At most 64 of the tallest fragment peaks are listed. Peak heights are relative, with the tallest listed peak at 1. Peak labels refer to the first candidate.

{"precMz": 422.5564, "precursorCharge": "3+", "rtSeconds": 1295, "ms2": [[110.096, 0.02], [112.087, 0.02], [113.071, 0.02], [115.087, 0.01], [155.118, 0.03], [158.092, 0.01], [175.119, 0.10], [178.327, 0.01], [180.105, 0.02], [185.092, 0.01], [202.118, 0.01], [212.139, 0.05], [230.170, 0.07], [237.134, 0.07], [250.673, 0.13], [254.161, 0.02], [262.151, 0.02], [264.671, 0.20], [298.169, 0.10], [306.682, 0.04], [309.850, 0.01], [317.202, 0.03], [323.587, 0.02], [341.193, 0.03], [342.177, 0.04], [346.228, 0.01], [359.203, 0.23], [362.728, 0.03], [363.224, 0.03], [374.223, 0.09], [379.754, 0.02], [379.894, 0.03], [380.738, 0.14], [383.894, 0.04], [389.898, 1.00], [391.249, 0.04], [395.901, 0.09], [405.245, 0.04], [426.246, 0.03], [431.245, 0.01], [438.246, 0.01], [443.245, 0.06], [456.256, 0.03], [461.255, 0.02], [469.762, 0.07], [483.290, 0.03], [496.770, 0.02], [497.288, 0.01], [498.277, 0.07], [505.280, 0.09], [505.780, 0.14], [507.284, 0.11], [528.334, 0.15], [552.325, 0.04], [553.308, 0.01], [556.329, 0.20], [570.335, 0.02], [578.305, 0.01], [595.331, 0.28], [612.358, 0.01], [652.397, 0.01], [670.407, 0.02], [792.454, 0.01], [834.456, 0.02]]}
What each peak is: 175.119 (y1) | 262.151 (y2) | 359.203 (y3) | 180.105 (y3^2+) | 612.358 (y5) | 306.682 (y5^2+) | 363.224 (y6^2+) | 317.202 (b1) | 374.223 (b2) | 158.092 (y1-NH3) | 341.193 (y3-H2O) | 342.177 (y3-NH3) | 498.277 (y4-NH3) | 595.331 (y5-NH3) | 298.169 (y5-NH3^2+) | 426.246 (y8-H3PO4^2+) | 443.245 (b3-H3PO4) | 556.329 (b4-H3PO4) | 405.245 (b6-H3PO4^2+) | 346.228 (a2) | 389.898 (prec-H3PO4^3+) | 185.092 (internal-PS) | 254.161 (internal-PR) | 438.246 (internal-PRPS) | 112.087 (imm R-NH3) | 230.170 (cleaved tag)
Putative peptide: (+229.16)-SGS(+79.97)LPRPSR
Conf.: 99%
Modified residues: a TMT 6/10/11-plex tag on the N-terminus and phosphorylation on S3
Molecular formula: C47[13C]4H90N16[15N]O18P
Precursor error: -1.4 ppm
From protein: Sphingomyelin synthase-related protein 1 (Samd8, Q9DA37)
Position in protein: 13-21

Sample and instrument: The biological material was derived from Mus musculus. The proteins were cleaved with trypsin. Measurements were performed with Orbitrap Fusion Lumos as the instrument.